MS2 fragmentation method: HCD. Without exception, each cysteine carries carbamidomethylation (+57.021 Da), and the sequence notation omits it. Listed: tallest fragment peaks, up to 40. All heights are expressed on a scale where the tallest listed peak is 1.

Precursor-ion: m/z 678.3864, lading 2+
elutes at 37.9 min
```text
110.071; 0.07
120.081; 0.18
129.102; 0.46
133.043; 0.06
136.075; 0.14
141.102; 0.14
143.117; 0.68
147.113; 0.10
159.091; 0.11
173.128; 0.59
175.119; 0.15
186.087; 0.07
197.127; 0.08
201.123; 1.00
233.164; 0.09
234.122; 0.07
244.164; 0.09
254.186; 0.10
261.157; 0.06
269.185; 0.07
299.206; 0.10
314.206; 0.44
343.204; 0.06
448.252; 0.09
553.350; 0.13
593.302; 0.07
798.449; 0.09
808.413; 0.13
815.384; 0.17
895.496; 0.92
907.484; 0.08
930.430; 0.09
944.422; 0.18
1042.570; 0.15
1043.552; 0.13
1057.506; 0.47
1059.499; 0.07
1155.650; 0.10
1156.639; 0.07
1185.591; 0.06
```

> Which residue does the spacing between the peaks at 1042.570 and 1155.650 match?
The residue mass of leucine or isoleucine (L/I) is 113.084, which matches the gap of 113.080.

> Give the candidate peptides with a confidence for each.
TVLFPSGTPLPAR
Conf.: confident

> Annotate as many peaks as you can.
y1 175.119, y3 343.204, y8 798.449, y9 895.496, y9 2+ 448.252, y10 1042.570, y11 1155.650, b2 201.123, b3 314.206, a2 173.128, internal LF-CO 233.164, internal LF 261.157, immonium F 120.081

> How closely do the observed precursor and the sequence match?
Calc. m/z 678.3877, error -1.9 ppm.